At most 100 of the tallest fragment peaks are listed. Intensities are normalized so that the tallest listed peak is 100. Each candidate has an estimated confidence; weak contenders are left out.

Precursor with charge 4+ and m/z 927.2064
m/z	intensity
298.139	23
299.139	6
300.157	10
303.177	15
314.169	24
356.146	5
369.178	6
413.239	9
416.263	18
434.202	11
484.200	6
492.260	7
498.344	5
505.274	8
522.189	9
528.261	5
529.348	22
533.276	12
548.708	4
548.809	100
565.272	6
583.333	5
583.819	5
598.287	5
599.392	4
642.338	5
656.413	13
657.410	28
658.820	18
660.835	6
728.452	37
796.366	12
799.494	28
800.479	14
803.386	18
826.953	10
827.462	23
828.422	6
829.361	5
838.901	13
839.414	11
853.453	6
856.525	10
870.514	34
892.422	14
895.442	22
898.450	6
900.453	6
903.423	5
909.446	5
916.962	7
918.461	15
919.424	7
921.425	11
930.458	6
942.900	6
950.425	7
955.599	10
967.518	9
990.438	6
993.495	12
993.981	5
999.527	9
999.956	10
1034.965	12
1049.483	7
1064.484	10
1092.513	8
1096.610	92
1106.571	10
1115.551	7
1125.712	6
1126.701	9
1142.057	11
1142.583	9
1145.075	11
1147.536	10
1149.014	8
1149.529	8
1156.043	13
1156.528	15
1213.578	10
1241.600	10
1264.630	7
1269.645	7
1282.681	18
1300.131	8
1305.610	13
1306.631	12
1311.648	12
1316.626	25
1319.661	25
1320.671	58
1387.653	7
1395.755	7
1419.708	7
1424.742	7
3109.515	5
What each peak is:
303.177 y2 +QR
416.263 y3 +L
529.348 y4 +L
657.410 y5 +Q
728.452 y6 +A
799.494 y7 +A
870.514 y8 +A
1096.610 y10 +PE
548.809 y10++
1282.681 y12 +GE
1395.755 y13 +L
909.446 y33++++
314.169 b3 +AIE
413.239 b4 +V
528.261 b5 +D
1419.708 b13
803.386 b15++ +DA
838.901 b16++ +A
895.442 b17++ +L
1034.965 b19++ +C[Trioxidation]Q
1156.043 b21++ +LE
1305.610 b24++ +LGE
1147.536 b21-NH3++
298.139 int. PEA
300.157 int. ELG
356.146 int. EPE
369.178 int. PEAA
522.189 int. C[Trioxidation]QLE
Top candidate: AIEVDPTEAEAHRDAALC[Trioxidation]QLELGEPEAAAQLLQR
Confidence: 85%
Modified residues: trioxidation on C18 | Elemental formula: C155H253N45O58S | Mass error: +0.4 ppm | Intensity explained: 47% | Backbone bonds with an ion: 19 of 33 | Organism: Myxococcus xanthus | Measured neutral mass: 3704.796 Da | Stretches of unproven order: I2-E3, P6-R13, D14-A15, C18-Q19, L20-E21, G23-E24, P25-E26, Q33-R34

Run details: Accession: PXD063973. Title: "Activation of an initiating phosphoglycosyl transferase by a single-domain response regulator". Derived from Myxococcus xanthus DK 1622. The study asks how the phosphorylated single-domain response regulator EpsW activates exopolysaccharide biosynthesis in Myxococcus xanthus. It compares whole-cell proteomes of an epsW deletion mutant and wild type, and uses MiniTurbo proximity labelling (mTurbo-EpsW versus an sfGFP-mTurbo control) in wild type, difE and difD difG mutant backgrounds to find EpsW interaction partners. Sample details: strain: DK1622 background; material: cells. The peptides result from digestion with trypsin. MS instrument: Orbitrap Exploris 480 | fragmentation: HCD.